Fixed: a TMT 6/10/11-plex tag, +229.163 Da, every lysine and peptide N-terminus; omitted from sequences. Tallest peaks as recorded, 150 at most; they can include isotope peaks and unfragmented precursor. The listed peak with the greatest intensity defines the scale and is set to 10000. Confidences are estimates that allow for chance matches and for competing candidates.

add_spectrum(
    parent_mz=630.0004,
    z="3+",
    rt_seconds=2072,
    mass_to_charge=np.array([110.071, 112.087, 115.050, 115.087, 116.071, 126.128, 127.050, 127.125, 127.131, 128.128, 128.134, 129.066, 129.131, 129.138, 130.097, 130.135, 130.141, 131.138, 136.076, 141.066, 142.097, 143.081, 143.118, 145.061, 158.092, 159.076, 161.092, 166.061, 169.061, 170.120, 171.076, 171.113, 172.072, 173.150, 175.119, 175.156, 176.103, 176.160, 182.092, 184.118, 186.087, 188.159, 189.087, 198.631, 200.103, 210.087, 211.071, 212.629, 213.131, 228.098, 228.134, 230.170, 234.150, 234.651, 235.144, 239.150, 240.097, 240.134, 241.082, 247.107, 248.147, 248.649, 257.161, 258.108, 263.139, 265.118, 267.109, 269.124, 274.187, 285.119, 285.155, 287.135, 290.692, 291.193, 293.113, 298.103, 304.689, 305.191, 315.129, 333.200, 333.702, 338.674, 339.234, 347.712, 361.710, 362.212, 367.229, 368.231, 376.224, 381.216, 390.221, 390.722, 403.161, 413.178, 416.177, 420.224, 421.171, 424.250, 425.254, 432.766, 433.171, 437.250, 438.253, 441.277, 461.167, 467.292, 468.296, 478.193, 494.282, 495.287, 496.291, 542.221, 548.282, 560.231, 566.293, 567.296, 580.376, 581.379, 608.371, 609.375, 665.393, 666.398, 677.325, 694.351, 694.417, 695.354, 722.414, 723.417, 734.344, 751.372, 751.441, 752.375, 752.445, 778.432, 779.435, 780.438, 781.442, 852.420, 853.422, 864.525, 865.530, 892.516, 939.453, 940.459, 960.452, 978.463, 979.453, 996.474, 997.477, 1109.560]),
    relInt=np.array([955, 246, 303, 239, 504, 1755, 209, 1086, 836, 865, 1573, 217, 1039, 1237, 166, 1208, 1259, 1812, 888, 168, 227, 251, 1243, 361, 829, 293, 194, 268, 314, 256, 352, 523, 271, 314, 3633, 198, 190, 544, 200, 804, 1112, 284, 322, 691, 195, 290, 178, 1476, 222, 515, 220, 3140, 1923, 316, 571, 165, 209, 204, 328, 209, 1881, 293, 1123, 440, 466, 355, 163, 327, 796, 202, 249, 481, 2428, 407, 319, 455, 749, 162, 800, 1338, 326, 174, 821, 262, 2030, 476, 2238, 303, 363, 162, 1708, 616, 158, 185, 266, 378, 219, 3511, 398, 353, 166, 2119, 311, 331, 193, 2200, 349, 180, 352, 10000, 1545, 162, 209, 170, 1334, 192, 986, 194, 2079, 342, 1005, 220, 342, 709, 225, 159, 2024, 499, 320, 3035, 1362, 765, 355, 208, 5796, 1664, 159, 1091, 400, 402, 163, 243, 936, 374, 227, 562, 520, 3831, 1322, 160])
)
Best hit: HGAIGGGIGSTGQEYVR
Confidence: firm, 99%
Protein: Dehydrin (KIW84_011009, A0A9D4YMF5) | Protein's organism: Pisum sativum | Measured neutral mass: 1886.979 Da
Fragment annotation:
175.119,y(1)
274.187,y(2)
437.250,y(3)
566.293,y(4)
694.351,y(5)
751.372,y(6)
852.420,y(7)
939.453,y(8)
996.474,y(9)
1109.560,y(10)
367.229,b(1)
184.118,b(1) 2+
424.250,b(2)
212.629,b(2) 2+
495.287,b(3)
248.147,b(3) 2+
608.371,b(4)
304.689,b(4) 2+
665.393,b(5)
333.200,b(5) 2+
722.414,b(6)
361.710,b(6) 2+
779.435,b(7)
390.221,b(7) 2+
892.516,b(8)
158.092,y(1)-NH3
257.161,y(2)-NH3
420.224,y(3)-NH3
548.282,y(4)-H2O
677.325,y(5)-NH3
338.674,y(5)-H2O 2+
734.344,y(6)-NH3
978.463,y(9)-H2O
979.453,y(9)-NH3
381.216,b(7)-H2O 2+
339.234,a(1)
467.292,a(3)
580.376,a(4)
694.417,a(6)
751.441,a(7)
864.525,a(8)
115.050,int(GG)
127.050,int(GS-H2O)
129.066,int(GA)
141.066,int(TG-H2O)
143.118,int(IG-CO)
145.061,int(GS)
159.076,int(TG)
161.092,int(ST-CO)
171.076,int(ST-H2O)
171.113,int(IG)
172.072,int(GGG)
186.087,int(GQ)
189.087,int(ST)
228.134,int(IGG)
235.144,int(YV-CO)
240.097,int(QE-H2O)
258.108,int(QE)
263.139,int(YV)
265.118,int(EY-CO)
269.124,int(TGQ-H2O)
285.155,int(IGGG)
287.135,int(TGQ)
293.113,int(EY)
315.129,int(GQE)
403.161,int(QEY-H2O)
416.177,int(TGQE)
421.171,int(QEY)
478.193,int(GQEY)
110.071,imm(H)
112.087,imm(R-NH3)
136.076,imm(Y)
230.170,cleaved tag
126.128,reporter
127.125,reporter
127.131,reporter
128.128,reporter
128.134,reporter
129.131,reporter
129.138,reporter
130.135,reporter
130.141,reporter
131.138,reporter
213.131,b(2) 2+ 13C
248.649,b(3) 2+ 13C
305.191,b(4) 2+ 13C
333.702,b(5) 2+ 13C
362.212,b(6) 2+ 13C
368.231,b(1) 13C
390.722,b(7) 2+ 13C
425.254,b(2) 13C
438.253,y(3) 13C
468.296,a(3) 13C
496.291,b(3) 13C
567.296,y(4) 13C
581.379,a(4) 13C
609.375,b(4) 13C
666.398,b(5) 13C
695.354,y(5) 13C
723.417,b(6) 13C
752.375,y(6) 13C
752.445,a(7) 13C
780.438,b(7) 13C
781.442,b(7) 13C2
853.422,y(7) 13C
865.530,a(8) 13C
940.459,y(8) 13C
997.477,y(9) 13C

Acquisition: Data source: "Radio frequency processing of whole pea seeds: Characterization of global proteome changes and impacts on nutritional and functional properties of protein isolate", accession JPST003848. The specimen is from Lathyrus oleraceus subsp. oleraceus. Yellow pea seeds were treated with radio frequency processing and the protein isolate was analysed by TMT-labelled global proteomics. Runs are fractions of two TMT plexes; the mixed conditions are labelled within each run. Recorded for this sample: material: seed protein isolate. Protein digestion was performed with trypsin. Mass spectrometer Q Exactive, fragmentation HCD.